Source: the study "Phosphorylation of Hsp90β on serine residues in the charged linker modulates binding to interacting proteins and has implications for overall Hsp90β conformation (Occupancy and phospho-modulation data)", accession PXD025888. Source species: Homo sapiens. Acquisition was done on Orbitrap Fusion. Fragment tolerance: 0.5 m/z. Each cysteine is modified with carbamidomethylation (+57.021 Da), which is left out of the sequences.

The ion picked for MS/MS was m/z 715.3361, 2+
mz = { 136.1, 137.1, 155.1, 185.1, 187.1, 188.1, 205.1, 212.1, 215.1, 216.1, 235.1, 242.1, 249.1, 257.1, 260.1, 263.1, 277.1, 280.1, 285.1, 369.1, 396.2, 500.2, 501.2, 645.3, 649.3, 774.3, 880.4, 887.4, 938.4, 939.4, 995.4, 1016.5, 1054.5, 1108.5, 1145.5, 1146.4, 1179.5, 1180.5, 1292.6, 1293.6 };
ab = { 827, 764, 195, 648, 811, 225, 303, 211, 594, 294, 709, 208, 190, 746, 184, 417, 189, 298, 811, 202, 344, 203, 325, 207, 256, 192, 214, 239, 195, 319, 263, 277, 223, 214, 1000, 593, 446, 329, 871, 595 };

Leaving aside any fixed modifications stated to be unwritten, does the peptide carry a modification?
Yes, the peptide carries a heavy SILAC label on R11.

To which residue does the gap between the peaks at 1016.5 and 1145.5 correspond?
Peak-to-peak difference 129.0; matches glutamate (E), residue mass 129.0.

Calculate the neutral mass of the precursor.
It comes to 1428.658 Da, via (m/z − 1.00728) × 2.

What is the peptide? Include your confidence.
HFEELETIMDR(+10.01) - 99%

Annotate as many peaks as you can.
1145.5 -> y9, 1292.6 -> y10, 285.1 -> b2, 257.1 -> a2, 185.1 -> y1, 1293.6 -> y10+i, 1146.4 -> y9+i, 396.2 -> b3-H2O, 1016.5 -> y8, 887.4 -> y7, 645.3 -> y5, 774.3 -> y6